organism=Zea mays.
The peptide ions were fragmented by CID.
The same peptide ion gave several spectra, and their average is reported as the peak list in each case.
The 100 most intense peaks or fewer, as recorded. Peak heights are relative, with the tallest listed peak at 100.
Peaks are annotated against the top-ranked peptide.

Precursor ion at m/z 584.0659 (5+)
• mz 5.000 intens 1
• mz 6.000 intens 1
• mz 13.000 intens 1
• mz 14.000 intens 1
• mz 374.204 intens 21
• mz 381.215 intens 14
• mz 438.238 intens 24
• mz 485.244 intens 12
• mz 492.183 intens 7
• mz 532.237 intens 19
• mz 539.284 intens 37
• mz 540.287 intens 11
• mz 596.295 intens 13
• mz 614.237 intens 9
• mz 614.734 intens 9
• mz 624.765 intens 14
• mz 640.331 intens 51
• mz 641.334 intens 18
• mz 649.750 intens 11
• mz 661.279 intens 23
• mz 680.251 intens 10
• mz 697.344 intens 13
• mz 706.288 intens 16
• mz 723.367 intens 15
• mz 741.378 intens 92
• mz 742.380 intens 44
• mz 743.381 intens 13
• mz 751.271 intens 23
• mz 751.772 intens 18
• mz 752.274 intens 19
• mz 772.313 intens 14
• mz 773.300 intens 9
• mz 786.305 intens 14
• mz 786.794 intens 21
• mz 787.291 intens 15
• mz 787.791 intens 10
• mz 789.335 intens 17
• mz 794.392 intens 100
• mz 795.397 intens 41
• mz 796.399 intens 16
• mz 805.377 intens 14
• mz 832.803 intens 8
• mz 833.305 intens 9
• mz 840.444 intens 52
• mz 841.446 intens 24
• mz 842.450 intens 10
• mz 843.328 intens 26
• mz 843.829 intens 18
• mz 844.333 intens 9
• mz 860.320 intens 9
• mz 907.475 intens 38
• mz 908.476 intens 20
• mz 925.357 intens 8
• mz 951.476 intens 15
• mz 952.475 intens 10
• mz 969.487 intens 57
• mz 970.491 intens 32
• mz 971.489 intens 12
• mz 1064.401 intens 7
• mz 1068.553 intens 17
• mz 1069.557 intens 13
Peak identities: 381.215 [y3 +PHK], 438.238 [y4 +G], 539.284 [y5 +T], 640.331 [y6 +T], 741.378 [y7 +T], 840.444 [y8 +V], 969.487 [y9 +E], 485.244 [y9^2], 1068.553 [y10 +V], 624.765 [b12^2], 706.288 [b13^2 +Y], 786.305 [b14^2 +C(cam)], 843.328 [b15^2 +N], 723.367 [y7-18], 951.476 [y9-18], 540.287 [y5 iso1], 641.334 [y6 iso1], 742.380 [y7 iso1], 743.381 [y7 iso2], 786.794 [b14^2 iso1], 787.291 [b14^2 iso2], 787.791 [b14^2 iso3], 841.446 [y8 iso1], 842.450 [y8 iso2], 843.829 [b15^2 iso1], 844.333 [b15^2 iso2], 952.475 [y9-18 iso1], 970.491 [y9 iso1], 971.489 [y9 iso2], 1069.557 [y10 iso1]
Hits:
#1 LATDGTGDHHGWYC(cam)NYVEVTTTGPHK, good
Modifications: carbamidomethylation on C14 | Residues whose order the peaks leave open: L1-W12, P24-K26